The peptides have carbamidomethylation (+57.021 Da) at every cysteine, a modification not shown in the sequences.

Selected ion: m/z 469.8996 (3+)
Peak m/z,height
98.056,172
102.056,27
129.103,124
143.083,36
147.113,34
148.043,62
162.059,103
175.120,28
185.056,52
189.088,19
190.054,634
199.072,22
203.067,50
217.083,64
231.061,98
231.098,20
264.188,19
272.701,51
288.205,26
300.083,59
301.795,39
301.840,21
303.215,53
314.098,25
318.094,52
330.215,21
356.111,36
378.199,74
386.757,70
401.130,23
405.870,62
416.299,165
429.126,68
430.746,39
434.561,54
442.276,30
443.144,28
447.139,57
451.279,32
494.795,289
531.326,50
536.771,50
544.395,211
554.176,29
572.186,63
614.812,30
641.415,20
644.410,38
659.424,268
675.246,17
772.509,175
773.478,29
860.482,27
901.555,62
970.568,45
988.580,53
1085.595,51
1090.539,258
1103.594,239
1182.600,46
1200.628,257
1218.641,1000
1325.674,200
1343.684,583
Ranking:
#1 (ac)-M(ox)DDSELDKIRK, 99%
Chemical formula: C57H98N16O23S; Mass error: +4.1 ppm; Cleavages seen: 9 of 10; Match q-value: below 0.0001; Taxon: Sordaria macrospora; Residues whose order the peaks leave open: none
Interpreted peaks:
* 147.113 = y1
* 303.215 = y2
* 416.299 = y3
* 544.395 = y4
* 272.701 = y4++
* 659.424 = y5
* 330.215 = y5++
* 772.509 = y6
* 386.757 = y6++
* 901.555 = y7
* 451.279 = y7++
* 988.580 = y8
* 494.795 = y8++
* 1218.641 = y10
* 190.054 = b1
* 129.103 = y1-H2O
* 264.188 = y4-NH3++
* 641.415 = y5-H2O
* 442.276 = y7-H2O++
* 970.568 = y8-H2O
* 1085.595 = y9-H2O
* 1200.628 = y10-H2O
* 356.111 = b3-CH4SO
* 443.144 = b4-CH4SO
* 572.186 = b5-CH4SO
* 162.059 = a1
* 185.056 = int. DS-H2O
* 189.088 = int. SE-CO
* 199.072 = int. SE-H2O
* 203.067 = int. DS
* 217.083 = int. SE
* 231.061 = int. DD
* 300.083 = int. DDS-H2O
* 318.094 = int. DDS
* 447.139 = int. DDSE
* 102.056 = imm. E

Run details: Sample species: Sordaria macrospora. Recorded for this sample: strain: R19027 (wild type); genotype: wild type; genome: PRJNA391581; material: mycelium; time: 7 days; medium: BMM liquid medium; method: trypsin digestion, pH 8. Protease: trypsin.